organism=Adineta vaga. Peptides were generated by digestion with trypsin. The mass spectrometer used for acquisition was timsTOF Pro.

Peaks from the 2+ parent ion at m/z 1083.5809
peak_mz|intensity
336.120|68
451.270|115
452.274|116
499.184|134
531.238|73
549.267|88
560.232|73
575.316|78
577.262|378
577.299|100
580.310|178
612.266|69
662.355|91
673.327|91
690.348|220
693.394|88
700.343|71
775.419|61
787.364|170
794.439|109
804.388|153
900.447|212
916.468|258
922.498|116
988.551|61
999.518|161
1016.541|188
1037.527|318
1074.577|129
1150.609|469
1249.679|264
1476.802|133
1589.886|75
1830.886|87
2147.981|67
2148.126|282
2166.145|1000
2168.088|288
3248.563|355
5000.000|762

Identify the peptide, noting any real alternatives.
GYDQLLNLVLDQTIEYLR (0.99)

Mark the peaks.
336.120,b(3)
451.270,y(3)
549.267,a(5)
560.232,b(5)-NH3
577.262,b(5)
580.310,y(4)
662.355,a(6)
690.348,b(6)
693.394,y(5)
787.364,b(7)-NH3
794.439,y(6)
804.388,b(7)
900.447,b(8)-NH3
922.498,y(7)
988.551,a(9)
999.518,b(9)-NH3
1016.541,b(9)
1037.527,y(8)
1074.577,precursor-H2O++
1150.609,y(9)
1249.679,y(10)
1476.802,y(12)
1589.886,y(13)
2166.145,precursor

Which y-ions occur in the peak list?
y3, y4, y5, y6, y7, y8, y9, y10, y12 and y13.

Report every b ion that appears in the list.
b3, b5, b6, b7 and b9.

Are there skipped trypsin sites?
None were missed.

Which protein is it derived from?
U6 snRNA-associated Sm-like protein LSm7 (EDS130_LOCUS9306, A0A816HMB7, Adineta ricciae), residues 39 to 56 (shared; other genes: 2).